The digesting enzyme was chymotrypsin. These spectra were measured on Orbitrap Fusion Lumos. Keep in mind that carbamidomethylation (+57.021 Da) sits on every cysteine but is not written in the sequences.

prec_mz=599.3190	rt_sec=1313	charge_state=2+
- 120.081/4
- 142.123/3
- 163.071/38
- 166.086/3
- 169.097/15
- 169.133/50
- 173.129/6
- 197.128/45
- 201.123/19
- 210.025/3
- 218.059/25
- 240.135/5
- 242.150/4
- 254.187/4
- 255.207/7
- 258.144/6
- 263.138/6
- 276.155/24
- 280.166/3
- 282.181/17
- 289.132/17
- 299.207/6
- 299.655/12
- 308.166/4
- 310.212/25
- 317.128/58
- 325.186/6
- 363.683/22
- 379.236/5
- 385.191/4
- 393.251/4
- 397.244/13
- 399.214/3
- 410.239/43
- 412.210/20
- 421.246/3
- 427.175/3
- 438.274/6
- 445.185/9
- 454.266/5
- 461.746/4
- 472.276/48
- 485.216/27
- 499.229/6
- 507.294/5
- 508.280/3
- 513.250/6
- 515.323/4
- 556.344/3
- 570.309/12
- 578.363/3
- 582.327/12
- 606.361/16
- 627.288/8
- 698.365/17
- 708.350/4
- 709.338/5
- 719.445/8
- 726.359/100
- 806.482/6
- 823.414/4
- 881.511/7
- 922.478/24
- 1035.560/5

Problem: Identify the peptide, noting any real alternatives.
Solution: CGVPAIQPVLSG
Confidence: 99%
Alternatives: none close

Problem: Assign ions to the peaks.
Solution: y2 at 163.071, internal PA at 169.097, internal VP-CO at 169.133, internal LS-CO at 173.129, internal VP at 197.128, internal LS at 201.123, b2 at 218.059, internal IQ at 242.150, y3-H2O at 258.144, y3 at 276.155, internal PAI at 282.181, a3 at 289.132, internal PVL at 310.212, b3 at 317.128, internal QPV at 325.186, internal PVLS at 397.244, internal PAIQ at 410.239, internal IQPV at 438.274, y5-H2O at 454.266, y5 at 472.276, b5 at 485.216, internal PAIQP at 507.294, y6-H2O at 582.327, internal PAIQPV at 606.361, a7 at 698.365, b7-H2O at 708.350, b7-NH3 at 709.338, b7 at 726.359, b8 at 823.414, y9 at 881.511, b9 at 922.478, b10 at 1035.560

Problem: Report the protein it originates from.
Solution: Chymotrypsinogen B (P00767, Bos taurus), residues 1 to 12 (other genes whose proteins hold it: 1).

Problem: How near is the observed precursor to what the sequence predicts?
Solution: Using the theoretical m/z of 599.3184, one obtains an error of +0.9 ppm.